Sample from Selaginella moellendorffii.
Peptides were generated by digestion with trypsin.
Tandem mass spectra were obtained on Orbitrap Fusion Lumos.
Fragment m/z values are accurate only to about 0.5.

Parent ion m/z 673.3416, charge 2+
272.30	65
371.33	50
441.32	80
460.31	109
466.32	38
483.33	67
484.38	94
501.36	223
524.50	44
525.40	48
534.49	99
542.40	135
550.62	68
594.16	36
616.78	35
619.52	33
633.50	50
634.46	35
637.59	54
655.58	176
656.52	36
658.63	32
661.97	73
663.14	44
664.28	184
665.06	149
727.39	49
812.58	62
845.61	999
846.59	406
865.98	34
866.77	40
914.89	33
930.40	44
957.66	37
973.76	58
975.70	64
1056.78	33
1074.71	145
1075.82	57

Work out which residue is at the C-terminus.
Arginine, i.e. R.

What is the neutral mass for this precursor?
1344.669 Da [(m/z − 1.00728) × 2].

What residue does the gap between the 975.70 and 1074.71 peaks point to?
The residue matching the gap of 99.01 is valine (V), residue mass 99.07.

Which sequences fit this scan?
LGDSQPDVYVPR
Chance of being right: 99%

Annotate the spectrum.
y2	272.30
y3	371.33
y4	534.49
y5	633.50
y7	845.61
y8	973.76
b5	501.36
b8	812.58
b9	975.70
b10	1074.71
b5-H2O	483.33
b5-NH3	484.38
b9-H2O	957.66
b10-H2O	1056.78
p-H2O^2	664.28
y7+i	846.59
b10+i	1075.82

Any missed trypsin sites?
None present.

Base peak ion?
m/z 845.61 is labelled y7, which refers to the last 7 residues (PDVYVPR), charge 1+.